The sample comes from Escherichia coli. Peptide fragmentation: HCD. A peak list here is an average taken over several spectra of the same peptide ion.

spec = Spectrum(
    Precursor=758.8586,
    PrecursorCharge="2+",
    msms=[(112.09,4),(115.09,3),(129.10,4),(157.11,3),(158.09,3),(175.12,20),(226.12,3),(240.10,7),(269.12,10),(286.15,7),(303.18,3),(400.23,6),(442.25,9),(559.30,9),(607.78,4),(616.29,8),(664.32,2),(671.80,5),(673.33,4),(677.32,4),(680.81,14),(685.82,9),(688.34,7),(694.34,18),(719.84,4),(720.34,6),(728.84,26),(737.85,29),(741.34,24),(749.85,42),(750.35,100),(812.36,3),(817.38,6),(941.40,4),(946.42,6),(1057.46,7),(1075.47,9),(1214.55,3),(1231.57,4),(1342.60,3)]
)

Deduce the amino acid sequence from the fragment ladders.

With m/z 758.8586 and charge 2+, the precursor has a neutral mass of 1515.703 Da.

Reading from the C-terminal end, the y series starts at water plus a proton (19.018):
y1 175.12: +156.10 = R
y2 303.18: +128.06 = Q
y4 559.30: +256.12 = a mass that would fit Q + Q
y5 688.34: +129.04 = E
y6 817.38: +129.04 = E
y7 946.42: +129.04 = E
y8 1075.47: +129.05 = E
y9 1231.57: +156.10 = R
Delta (MH+ - last y): 285.14 = a gap, perhaps E + R, or V + W

b series, read from the N-terminus, beginning at a proton (1.007):
b2 286.15: +285.14 = a gap, perhaps E + R, or V + W
b3 442.25: +156.10 = R
b(n) 1214.55: +772.30 = an open gap
b(n) 1342.60: +128.05 = Q
MH+ - H2O - last b ion: 156.10 = R

These steps get as far as <gap 285.14>REEEE<gap 256.12>QR, leaving the gaps open.

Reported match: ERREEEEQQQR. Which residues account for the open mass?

ER weighs 285.144, for the gap of 285.14.
QQ weighs 256.117, for the gap of 256.12.
The whole peptide comes to 1515.703 Da, against 1515.703 measured.

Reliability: 99%
Peak assignments:
112.09 → imm. R-NH3
157.11 → y(1)-H2O
158.09 → y(1)-NH3
175.12 → y(1)
269.12 → b(2)-NH3
286.15 → b(2)
303.18 → y(2)
442.25 → b(3)
559.30 → y(4)
607.78 → b(9)++
616.29 → y(9)++
671.80 → b(10)++
685.82 → y(10)-NH3++
688.34 → y(5)
694.34 → y(10)++
749.85 → precursor-H2O++
750.35 → precursor-NH3++
812.36 → b(6)-NH3
817.38 → y(6)
941.40 → b(7)-NH3
946.42 → y(7)
1057.46 → y(8)-H2O
1075.47 → y(8)
1214.55 → b(9)
1231.57 → y(9)
1342.60 → b(10)